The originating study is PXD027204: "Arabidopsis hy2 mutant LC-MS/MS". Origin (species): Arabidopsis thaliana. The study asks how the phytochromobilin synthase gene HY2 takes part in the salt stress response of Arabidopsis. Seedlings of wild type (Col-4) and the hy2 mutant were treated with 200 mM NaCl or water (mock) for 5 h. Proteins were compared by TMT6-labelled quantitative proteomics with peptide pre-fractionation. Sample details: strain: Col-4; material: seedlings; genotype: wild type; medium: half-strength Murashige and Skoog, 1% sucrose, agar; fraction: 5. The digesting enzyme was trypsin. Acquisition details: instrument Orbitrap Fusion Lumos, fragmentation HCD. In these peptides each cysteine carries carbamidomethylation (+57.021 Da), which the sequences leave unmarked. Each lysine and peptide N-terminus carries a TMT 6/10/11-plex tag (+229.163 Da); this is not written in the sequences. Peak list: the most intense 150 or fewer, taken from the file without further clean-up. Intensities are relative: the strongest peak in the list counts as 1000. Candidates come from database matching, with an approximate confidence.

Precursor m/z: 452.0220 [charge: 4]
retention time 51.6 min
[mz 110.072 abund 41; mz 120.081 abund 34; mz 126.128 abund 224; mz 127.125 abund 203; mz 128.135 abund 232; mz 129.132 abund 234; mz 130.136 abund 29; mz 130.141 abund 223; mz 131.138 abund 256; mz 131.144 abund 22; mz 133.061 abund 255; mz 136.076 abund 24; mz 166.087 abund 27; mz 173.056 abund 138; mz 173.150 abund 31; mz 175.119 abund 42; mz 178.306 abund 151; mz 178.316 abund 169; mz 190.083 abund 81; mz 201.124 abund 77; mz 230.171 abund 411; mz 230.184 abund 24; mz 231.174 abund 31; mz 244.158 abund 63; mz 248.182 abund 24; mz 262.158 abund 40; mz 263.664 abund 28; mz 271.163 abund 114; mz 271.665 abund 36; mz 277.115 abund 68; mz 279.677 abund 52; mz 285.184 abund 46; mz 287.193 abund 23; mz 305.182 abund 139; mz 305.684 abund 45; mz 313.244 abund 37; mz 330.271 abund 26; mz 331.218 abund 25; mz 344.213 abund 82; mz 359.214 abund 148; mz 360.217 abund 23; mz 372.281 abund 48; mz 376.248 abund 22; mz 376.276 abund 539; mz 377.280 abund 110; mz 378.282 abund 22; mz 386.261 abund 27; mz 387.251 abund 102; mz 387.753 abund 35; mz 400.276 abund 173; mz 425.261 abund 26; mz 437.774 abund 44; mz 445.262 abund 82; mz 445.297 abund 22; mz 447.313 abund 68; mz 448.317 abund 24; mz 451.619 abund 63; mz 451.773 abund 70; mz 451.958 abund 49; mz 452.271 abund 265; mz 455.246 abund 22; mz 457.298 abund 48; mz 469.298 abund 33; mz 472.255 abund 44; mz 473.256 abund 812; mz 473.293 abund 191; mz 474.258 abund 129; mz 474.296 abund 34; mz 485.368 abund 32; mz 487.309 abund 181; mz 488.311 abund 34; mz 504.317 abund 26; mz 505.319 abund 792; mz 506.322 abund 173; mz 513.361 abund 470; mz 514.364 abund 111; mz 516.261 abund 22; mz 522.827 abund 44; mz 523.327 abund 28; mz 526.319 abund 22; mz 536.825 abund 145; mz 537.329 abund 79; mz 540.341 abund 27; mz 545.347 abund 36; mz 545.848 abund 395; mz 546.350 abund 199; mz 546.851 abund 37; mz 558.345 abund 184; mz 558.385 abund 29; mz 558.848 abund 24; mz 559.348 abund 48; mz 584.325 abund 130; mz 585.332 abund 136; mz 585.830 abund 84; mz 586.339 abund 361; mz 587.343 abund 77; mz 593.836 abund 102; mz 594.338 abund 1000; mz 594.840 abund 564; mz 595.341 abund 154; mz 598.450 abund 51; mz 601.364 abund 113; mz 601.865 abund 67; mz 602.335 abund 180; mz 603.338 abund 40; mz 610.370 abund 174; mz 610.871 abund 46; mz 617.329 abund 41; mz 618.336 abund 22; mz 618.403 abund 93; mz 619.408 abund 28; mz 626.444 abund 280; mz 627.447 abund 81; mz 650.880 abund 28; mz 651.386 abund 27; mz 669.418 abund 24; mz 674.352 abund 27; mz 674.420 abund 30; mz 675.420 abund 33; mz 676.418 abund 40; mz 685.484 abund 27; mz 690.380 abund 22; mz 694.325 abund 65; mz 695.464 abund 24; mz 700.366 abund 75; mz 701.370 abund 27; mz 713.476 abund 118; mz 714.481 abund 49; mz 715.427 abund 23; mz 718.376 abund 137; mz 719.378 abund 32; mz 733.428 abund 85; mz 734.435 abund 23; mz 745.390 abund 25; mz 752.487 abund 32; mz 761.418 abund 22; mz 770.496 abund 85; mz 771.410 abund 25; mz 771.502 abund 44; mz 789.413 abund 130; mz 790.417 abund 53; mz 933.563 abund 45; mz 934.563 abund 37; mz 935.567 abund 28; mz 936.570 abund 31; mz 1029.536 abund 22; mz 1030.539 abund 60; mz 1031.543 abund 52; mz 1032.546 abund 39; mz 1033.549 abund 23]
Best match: ENIEKDIEK
Conf.: secure
Modified residues: only the fixed ones | Mass error: +2.1 ppm | Explained intensity: 62% | Backbone bonds with an ion: 8 of 8 | Precursor neutral mass: 1804.059 Da | Order not fixed by the main ion series: none
Labelled peaks: 594.338: b6^2; 473.256: b2; 505.319: y2; 594.840: b6^2 isotope; 376.276: y1; 230.171: intact tag; 545.848: y5^2; 586.339: b3; 131.138: reporter ion; 129.132: reporter ion; 128.135: reporter ion; 126.128: reporter ion; 130.141: reporter ion; 127.125: reporter ion; 546.350: y5^2 isotope; 473.293: int(KD); 558.345: a3; 487.309: y2-18; 602.335: int(EKD); 610.370: y6^2; 506.322: y2 isotope; 595.341: b6^2 2nd isotope; 359.214: b1; 536.825: b5^2; 585.332: b6-18^2; 584.325: int(EKD-18); 474.258: b2 isotope; 601.364: y6-18^2; 377.280: y1 isotope; 618.403: y3; 733.428: y4; 585.830: b6-18^2 isotope; 445.262: a2; 537.329: b5^2 isotope; 587.343: b3 isotope; 601.865: y6-18^2 isotope; 244.158: y2-18^2; 559.348: a3 isotope; 610.871: y6^2 isotope; 603.338: int(EKD) isotope; 546.851: y5^2 2nd isotope; 474.296: int(KD) isotope; 488.311: y2-18 isotope; 231.174: intact tag isotope; 130.136: reporter ion; 650.880: b7^2; 619.408: y3 isotope; 651.386: b7^2 isotope; 331.218: a1; 360.217: b1 isotope; 715.427: y4-18; 734.435: y4 isotope; 131.144: reporter ion; 445.297: int(KD-28); 378.282: y1 2nd isotope; 455.246: b2-18